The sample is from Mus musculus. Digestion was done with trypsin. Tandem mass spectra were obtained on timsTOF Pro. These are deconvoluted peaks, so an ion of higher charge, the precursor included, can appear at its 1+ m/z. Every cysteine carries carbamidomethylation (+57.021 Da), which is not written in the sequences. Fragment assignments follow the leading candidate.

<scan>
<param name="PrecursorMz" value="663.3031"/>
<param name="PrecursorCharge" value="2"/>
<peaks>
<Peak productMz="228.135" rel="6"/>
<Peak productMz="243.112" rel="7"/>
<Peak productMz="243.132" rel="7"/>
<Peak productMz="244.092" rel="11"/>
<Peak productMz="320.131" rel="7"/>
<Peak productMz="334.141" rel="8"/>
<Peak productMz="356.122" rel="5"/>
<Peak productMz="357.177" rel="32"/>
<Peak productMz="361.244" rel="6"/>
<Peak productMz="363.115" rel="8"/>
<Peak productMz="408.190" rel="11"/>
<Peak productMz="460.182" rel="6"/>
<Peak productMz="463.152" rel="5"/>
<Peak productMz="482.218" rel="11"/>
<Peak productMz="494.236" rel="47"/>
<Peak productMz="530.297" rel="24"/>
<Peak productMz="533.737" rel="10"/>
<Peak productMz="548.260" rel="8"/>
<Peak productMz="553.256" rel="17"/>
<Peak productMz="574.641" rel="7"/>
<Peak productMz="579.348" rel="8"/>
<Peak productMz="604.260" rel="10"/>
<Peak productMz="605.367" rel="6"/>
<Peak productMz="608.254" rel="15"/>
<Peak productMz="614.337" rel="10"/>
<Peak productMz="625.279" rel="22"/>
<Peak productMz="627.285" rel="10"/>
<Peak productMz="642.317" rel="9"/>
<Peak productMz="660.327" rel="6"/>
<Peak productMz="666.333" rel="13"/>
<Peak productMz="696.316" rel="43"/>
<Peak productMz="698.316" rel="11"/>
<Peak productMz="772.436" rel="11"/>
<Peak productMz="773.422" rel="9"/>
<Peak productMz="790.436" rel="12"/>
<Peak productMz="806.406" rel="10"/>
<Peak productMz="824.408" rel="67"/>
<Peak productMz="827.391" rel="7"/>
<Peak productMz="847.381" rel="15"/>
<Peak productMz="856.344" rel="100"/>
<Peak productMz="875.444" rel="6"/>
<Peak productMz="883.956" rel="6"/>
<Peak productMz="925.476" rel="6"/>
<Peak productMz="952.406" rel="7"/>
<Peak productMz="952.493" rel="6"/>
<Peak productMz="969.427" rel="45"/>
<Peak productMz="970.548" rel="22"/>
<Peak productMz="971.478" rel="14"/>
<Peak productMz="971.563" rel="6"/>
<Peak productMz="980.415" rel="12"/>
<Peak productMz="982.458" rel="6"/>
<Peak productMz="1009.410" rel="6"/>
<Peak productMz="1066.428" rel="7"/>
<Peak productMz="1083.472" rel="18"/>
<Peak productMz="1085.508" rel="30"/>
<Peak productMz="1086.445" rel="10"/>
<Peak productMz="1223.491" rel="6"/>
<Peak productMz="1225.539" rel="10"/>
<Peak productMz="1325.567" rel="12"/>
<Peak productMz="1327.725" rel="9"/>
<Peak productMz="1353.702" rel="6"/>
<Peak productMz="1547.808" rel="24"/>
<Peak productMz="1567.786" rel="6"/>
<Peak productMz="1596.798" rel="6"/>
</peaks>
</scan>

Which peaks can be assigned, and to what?
  243.132 b(2)
  357.177 b(3)
  363.115 internal-CAM
  494.236 y(4)
  608.254 y(5)-NH3
  625.279 y(5)
  696.316 y(6)
  856.344 y(7)
  952.406 y(8)-NH3
  969.427 y(8)
  1083.472 y(9)

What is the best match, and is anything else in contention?
- IENLCAMGFDR - 99%

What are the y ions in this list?
y4, y5, y6, y7, y8 and y9.

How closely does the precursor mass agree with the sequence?
The error is +0.9 ppm, given a calculated m/z of 663.3025.